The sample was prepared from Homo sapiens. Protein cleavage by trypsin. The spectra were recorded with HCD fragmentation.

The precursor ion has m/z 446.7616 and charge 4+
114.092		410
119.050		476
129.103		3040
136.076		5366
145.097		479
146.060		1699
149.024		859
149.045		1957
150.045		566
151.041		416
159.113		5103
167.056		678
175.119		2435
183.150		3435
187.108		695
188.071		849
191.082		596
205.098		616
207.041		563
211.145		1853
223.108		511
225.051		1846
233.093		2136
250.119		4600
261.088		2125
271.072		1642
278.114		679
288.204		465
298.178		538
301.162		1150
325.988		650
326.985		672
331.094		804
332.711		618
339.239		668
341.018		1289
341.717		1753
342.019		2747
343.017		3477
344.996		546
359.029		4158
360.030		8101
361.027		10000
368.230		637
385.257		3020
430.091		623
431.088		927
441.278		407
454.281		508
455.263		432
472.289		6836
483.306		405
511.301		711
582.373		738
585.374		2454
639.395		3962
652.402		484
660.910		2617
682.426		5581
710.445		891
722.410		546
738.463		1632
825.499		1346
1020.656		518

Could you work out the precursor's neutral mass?
In daltons, 1783.017, from (m/z − 1.00728) × 4.

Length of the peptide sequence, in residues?
A total of 16 residues.

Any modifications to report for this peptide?
No modification to report.

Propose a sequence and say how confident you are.
NYSVGSRPLKPLSPLR
Confidence: almost certain
Other contenders: none in contention

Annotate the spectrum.
y1 +R: 175.119
y2 +L: 288.204
y3 +P: 385.257
y4 +S: 472.289
y5 +L: 585.374
y6 +P: 682.426
y6^2+: 341.717
y9 +PLK: 1020.656
y12^2+ +GSR: 660.910
y13^2+ +V: 710.445
b2 +NY: 278.114
y3-17: 368.230
y4-18: 454.281
y4-17: 455.263
y6-18^2+: 332.711
y12-17^2+: 652.402
b2-17: 261.088
a2: 250.119
PLS internal: 298.178
GSR internal: 301.162
PLK internal: 339.239
imm Y: 136.076

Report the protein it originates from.
6-phosphofructo-2-kinase/fructose-2,6-bisphosphatase 2 (PFKFB2, O60825), residues 481 to 496.

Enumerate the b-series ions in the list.
b2.